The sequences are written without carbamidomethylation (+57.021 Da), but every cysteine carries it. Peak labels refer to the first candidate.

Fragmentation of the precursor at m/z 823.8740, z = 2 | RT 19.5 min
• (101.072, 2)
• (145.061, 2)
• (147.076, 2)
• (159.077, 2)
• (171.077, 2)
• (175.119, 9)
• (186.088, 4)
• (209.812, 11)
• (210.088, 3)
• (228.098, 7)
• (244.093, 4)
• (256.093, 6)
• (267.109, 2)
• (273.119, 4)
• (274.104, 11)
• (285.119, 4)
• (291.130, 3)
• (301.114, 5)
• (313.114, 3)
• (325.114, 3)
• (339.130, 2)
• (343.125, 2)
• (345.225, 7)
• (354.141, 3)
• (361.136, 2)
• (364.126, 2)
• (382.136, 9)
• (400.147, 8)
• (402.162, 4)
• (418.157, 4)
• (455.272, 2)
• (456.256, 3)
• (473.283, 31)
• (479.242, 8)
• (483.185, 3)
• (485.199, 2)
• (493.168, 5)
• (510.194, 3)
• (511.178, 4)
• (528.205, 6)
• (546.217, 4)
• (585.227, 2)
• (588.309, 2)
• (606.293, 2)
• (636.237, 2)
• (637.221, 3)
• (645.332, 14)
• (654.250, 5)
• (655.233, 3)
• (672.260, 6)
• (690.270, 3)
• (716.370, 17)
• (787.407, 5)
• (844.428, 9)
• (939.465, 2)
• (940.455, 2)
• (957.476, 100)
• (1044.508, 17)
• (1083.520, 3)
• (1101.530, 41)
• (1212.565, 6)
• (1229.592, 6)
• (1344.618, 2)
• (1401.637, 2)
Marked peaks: 175.119 (y1 +R), 345.225 (y3 +GL), 473.283 (y4 +Q), 588.309 (y5 +D), 645.332 (y6 +G), 716.370 (y7 +A), 787.407 (y8 +A), 844.428 (y9 +G), 957.476 (y10 +P[Oxidation]), 479.242 (y10²⁺), 1044.508 (y11 +S), 1101.530 (y12 +G), 1229.592 (y13 +Q), 1344.618 (y14 +D), 1401.637 (y15 +G), 145.061 (b2 +GS), 418.157 (b5 +TGD), 546.217 (b6 +Q), 690.270 (b8 +GS), 455.272 (y4-H2O), 456.256 (y4-NH3), 939.465 (y10-H2O), 940.455 (y10-NH3), 1083.520 (y12-H2O), 1212.565 (y13-NH3), 606.293 (y13-H2O²⁺), 228.098 (b3-H2O), 285.119 (b4-H2O), 400.147 (b5-H2O), 528.205 (b6-H2O), 585.227 (b7-H2O), 672.260 (b8-H2O), 159.077 (int(TG)), 171.077 (int(P[Oxidation]G)), 186.088 (int(QG)), 244.093 (int(DQ)), 256.093 (int(TGD-H2O)), 273.119 (int(QGS)), 274.104 (int(TGD)), 301.114 (int(GDQ)), 361.136 (int(STGD)), 402.162 (int(TGDQ)), 485.199 (int(P[Oxidation]GAAGD)), 101.072 (imm. Q)
Candidates:
#1 GSTGDQGSP[Oxidation]GAAGDQGLR: fairly high
PTMs: oxidation on P9
Mass error: +2.6 ppm
Explained intensity: 84%
Cleavages seen: 15 of 17
Neutral mass: 1645.733 Da
Residues the ladder does not order: G1-S2, G16-L17

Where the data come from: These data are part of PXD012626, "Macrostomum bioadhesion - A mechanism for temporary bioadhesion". The sample was obtained from Macrostomum lignano. Recorded for this sample: strain: DV1; material: tail tissue; extract: deglycosylated. The protein sample was treated with trypsin for digestion. Instrument: Q Exactive, HCD.